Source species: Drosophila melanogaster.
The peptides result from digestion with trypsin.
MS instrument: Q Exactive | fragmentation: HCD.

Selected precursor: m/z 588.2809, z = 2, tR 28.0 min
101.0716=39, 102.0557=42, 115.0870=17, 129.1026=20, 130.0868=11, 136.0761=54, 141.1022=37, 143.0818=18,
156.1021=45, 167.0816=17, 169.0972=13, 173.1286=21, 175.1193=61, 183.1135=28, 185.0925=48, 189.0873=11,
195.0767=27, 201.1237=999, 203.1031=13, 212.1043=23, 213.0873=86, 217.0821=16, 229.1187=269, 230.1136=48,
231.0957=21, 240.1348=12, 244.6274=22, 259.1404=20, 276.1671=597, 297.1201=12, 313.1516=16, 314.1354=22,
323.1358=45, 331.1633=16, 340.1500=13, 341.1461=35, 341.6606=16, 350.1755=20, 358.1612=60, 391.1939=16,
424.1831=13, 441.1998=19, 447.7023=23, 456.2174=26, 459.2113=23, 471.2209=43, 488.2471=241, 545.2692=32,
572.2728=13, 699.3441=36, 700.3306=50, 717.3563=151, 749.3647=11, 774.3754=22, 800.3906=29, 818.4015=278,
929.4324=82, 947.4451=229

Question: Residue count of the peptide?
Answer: 10 amino acid residues.

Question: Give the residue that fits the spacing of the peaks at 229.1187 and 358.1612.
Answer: The distance between the peaks is 129.0425, which fits the residue mass of glutamate (E), 129.0426.

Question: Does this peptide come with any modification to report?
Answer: No modifications to list.

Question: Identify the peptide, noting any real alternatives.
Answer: DIETQTPDTR
Assignment confidence: 99%

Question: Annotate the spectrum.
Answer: 201.12 -> a(2), 276.17 -> y(2), 818.40 -> y(7), 229.12 -> b(2), 488.25 -> y(4), 947.45 -> y(8), 717.36 -> y(6), 213.09 -> internal PD, 929.43 -> y(8)-H2O, 175.12 -> y(1), 358.16 -> b(3), 700.33 -> y(6)-NH3, 230.11 -> internal TQ, 185.09 -> internal PD-CO, 471.22 -> y(4)-NH3, 102.06 -> imm. E, 101.07 -> imm. Q, 699.34 -> y(6)-H2O, 800.39 -> y(7)-H2O, 212.10 -> internal TQ-H2O, 459.21 -> b(4), 314.14 -> internal TPD, 231.10 -> internal ET, 350.18 -> y(6)-H2O(2+), 259.14 -> y(2)-NH3, 441.20 -> b(4)-H2O, 391.19 -> y(3), 331.16 -> internal TQT, 217.08 -> internal DT, 313.15 -> internal TQT-H2O, 203.10 -> internal ET-CO, 340.15 -> b(3)-H2O, 572.27 -> y(5)-NH3, 189.09 -> internal DT-CO

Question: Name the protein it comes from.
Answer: ASCIZ zinc finger protein, isoform A (Asciz, Q9VZU1), residues 279 to 288.

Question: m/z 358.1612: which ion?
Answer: m/z: 358.1612 | Ion: b(3) | Description: the first 3 residues (DIE), charge 1+

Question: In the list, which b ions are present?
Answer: b2, b3 and b4.

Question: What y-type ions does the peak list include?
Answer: y1, y2, y3, y4, y6, y7 and y8.